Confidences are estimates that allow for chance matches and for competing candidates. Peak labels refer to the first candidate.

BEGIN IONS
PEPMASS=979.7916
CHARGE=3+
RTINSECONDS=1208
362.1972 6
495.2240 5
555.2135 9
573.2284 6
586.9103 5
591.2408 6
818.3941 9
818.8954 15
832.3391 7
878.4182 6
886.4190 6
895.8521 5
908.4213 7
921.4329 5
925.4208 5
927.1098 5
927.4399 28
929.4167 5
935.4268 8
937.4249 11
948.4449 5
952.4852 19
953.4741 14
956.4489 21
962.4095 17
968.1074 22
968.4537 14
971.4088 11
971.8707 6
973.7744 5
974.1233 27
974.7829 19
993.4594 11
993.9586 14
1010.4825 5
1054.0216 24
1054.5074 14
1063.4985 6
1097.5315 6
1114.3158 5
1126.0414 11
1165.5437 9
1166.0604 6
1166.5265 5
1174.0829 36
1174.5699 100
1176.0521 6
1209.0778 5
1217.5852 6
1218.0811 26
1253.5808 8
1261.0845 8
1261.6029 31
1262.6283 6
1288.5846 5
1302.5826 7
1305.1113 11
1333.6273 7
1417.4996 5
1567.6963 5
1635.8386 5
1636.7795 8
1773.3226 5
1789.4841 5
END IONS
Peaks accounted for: 362.1972 is y3, 952.4852 is y8, 818.3941 is y14^2, 1174.0829 is y21^2, 1217.5852 is y22^2, 1261.0845 is y23^2, 591.2408 is b8, 832.3391 is b11, 1165.5437 is b14, 1302.5826 is b15, 929.4167 is b20^2, 993.4594 is b21^2, 1288.5846 is b26^2, 1063.4985 is y9-NH3, 878.4182 is y15-NH3^2, 1209.0778 is y22-NH3^2, 573.2284 is b8-H2O, 973.7744 is precursor-H2O^3, 974.1233 is precursor-NH3^3, 818.8954 is y14^2 isotope, 993.9586 is b21^2 isotope
Assignment: ASGGGSSSPGSPVHHPSLEEQPSYKDSQK (highly likely, 90%)
Modified residues: none | Formula: C123H189N37O47 | Precursor error: -0.2 ppm | Bonds covered: 9 of 28 | Neutral mass: 2936.353 Da

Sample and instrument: Sample conditions: run type: standard. The technique used to fragment the peptides was HCD. Material: synthetic peptides.